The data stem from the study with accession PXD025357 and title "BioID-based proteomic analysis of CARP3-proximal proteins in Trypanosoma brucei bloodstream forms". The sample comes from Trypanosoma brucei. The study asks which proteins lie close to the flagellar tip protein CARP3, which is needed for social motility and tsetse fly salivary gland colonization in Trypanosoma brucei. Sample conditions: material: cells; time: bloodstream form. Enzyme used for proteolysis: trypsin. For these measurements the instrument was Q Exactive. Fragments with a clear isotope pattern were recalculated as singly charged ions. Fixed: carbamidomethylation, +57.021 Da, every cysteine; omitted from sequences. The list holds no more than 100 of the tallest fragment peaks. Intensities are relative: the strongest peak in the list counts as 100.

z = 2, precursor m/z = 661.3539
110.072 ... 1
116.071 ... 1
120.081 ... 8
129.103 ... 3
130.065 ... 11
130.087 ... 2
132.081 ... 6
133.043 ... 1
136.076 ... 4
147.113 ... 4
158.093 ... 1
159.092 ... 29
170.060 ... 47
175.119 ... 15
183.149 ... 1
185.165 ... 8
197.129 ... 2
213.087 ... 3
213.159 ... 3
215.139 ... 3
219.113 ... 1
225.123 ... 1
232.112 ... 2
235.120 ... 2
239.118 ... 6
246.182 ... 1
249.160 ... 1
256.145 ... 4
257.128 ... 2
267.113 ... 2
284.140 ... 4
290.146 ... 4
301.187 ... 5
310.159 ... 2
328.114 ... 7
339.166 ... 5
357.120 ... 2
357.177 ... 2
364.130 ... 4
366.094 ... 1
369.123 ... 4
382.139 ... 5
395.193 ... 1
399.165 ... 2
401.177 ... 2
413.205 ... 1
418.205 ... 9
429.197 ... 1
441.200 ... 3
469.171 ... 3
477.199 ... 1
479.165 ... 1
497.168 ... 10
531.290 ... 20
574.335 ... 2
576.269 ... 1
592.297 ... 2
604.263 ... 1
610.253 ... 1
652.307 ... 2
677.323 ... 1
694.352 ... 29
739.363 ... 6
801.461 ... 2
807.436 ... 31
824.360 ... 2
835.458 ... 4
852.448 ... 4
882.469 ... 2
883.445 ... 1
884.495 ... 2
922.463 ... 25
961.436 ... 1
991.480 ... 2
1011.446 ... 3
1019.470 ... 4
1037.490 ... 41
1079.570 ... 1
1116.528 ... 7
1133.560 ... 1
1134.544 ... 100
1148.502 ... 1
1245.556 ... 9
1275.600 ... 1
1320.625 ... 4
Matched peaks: [(147.113, "y1"), (592.297, "y6"), (739.363, "y7"), (852.448, "y8"), (1079.570, "y10"), (357.177, "b3"), (129.103, "y1-H2O"), (130.087, "y1-NH3"), (531.290, "y10-H2O++"), (225.123, "b2-H2O"), (339.166, "b3-H2O"), (215.139, "a2"), (120.081, "imm. F")]
Peptide call: ELNLLFSEASAK (very likely)
PTMs: none
Chemical formula: C59H96N14O20
Precursor error: +0.5 ppm
Intensity explained: 11%
From protein: Small GTPase, putative (Tb11.02.2160, Q385W0)
Location: 146-157
Measured neutral mass: 1320.693 Da
Order taken from the database: E1-L2, S7-A11